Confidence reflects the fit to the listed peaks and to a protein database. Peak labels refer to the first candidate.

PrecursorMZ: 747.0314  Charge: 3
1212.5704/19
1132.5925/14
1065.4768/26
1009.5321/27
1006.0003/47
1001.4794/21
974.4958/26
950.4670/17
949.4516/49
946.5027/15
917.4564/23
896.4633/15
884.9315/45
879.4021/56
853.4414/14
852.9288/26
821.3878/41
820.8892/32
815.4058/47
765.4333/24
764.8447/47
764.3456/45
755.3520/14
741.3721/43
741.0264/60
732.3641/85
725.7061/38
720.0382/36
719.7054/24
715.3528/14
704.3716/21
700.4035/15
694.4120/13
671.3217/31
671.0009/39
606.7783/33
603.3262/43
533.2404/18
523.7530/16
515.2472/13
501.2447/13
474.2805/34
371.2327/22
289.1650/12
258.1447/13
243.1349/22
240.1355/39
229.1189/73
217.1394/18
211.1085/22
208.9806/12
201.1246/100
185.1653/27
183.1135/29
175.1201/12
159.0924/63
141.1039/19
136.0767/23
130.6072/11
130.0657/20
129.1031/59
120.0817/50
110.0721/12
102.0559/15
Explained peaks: y1 = 175.1201, y2 = 289.1650, y4 = 474.2805, y5 = 603.3262, y6 = 732.3641, y7 = 879.4021, y8 = 1065.4768, y8++ = 533.2404, y9 = 1212.5704, y9++ = 606.7783, y11++ = 764.3456, y12++ = 820.8892, y13++ = 884.9315, y14++ = 949.4516, y15++ = 1006.0003, y15+++ = 671.0009, b2 = 229.1189, y7-CH4SO = 815.4058, y8-CH4SO = 1001.4794, y8-CH4SO++ = 501.2447, y13-CH4SO++ = 852.9288, y14-CH4SO++ = 917.4564, b2-H2O = 211.1085, b6-H2O = 694.4120, b8-H2O = 1009.5321, a1 = 102.0559, a2 = 201.1246, precursor-CH4SO+++ = 725.7061, precursor-H2O+++ = 741.0264, precursor-NH3+++ = 741.3721, internal EK-H2O = 240.1355, internal IE = 243.1349, internal EK = 258.1447, internal IEK = 371.2327, imm F = 120.0817, imm W = 159.0924, y11++ M+1 = 764.8447, y12++ M+1 = 821.3878
Candidate: EVIEKIWEFWM(+15.99)EEGKNR (confidence 0.90)
Mods: oxidation on M11
Elemental formula: C102H151N25O30S
Theoretical neutral mass: 2238.0779 Da
Precursor error: -2.5 ppm
Intensity explained: 72%
Cleavages seen: 13 of 16
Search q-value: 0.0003
Precursor neutral mass: 2238.072 Da
Order not fixed by the main ion series: E1-V2, W7-E8, G14-K15

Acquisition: Organism: Desulfofundulus sp. TPOSR. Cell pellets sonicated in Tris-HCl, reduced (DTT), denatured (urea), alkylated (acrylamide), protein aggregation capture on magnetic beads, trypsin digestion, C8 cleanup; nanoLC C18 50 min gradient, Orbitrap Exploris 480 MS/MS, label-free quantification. Experimental condition: strain: TPOSR (DSM 110707); genome: GCF_011393055.1; material: cells; treatment: lactate (20 mM) as electron donor; time: mid-exponential phase. Cleavage enzyme: trypsin. Setup: Orbitrap Exploris 480, HCD.